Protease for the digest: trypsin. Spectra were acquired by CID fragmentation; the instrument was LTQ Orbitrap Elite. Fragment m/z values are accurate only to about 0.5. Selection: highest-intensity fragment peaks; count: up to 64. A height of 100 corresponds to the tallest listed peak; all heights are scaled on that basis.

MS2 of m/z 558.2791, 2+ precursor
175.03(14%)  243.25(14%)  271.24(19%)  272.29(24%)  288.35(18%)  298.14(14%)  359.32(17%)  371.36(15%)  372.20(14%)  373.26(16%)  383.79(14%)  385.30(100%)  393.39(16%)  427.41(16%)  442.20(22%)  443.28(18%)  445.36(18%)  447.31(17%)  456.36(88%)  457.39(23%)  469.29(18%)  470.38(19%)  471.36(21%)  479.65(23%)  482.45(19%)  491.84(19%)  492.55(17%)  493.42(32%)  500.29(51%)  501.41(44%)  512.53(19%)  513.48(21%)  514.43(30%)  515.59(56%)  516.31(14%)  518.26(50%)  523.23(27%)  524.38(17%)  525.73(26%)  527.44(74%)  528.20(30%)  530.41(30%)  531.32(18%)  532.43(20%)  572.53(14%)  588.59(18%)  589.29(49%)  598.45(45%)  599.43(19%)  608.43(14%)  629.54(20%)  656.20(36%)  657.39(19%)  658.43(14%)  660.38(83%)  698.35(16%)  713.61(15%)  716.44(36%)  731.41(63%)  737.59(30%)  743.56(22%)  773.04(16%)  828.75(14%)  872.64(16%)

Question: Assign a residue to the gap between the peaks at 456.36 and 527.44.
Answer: The difference is 71.08, which corresponds to alanine (A), residue mass 71.04.

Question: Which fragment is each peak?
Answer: {"288.35": "y2 +LR", "385.30": "y3 +P", "456.36": "y4 +A", "527.44": "y5 +A", "598.45": "y6 +A", "447.31": "b4", "518.26": "b5 +A", "589.29": "b6 +A", "660.38": "b7 +A", "731.41": "b8 +A", "271.24": "y2-NH3", "500.29": "b5-H2O", "457.39": "y4+i", "599.43": "y6+i"}

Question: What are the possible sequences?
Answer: [Acetyl]-MEGSAAAAPLR
Reliability: 0.99

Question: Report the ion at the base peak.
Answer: The peak at m/z 385.30 belongs to y3, i.e. the last 3 residues (PLR), charge 1+.